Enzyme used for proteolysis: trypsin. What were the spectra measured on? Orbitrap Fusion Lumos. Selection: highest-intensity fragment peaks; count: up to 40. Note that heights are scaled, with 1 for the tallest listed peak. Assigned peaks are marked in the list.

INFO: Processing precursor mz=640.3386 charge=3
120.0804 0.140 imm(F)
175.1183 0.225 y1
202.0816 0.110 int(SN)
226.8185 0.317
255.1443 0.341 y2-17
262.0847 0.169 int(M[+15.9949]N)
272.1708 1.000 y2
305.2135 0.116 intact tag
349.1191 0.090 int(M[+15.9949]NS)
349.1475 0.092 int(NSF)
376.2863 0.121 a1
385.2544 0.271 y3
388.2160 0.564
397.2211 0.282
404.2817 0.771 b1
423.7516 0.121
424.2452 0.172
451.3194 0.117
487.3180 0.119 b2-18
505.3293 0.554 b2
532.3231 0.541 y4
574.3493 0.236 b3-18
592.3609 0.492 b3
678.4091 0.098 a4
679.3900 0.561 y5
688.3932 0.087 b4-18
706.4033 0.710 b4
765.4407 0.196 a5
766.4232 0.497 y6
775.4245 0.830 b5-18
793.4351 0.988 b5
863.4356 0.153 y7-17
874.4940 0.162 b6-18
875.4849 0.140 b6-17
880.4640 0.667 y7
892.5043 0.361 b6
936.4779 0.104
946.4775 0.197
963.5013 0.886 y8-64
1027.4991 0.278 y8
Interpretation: [+304.2071]-VTSNSVM[+15.9949]NSFFIPR
Estimated confidence: 0.99
Chemical formula: C79[13C]7H136N20[15N]2O25S
Monoisotopic mass: 1917.9943 Da
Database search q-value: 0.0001
Precursor neutral mass: 1917.994 Da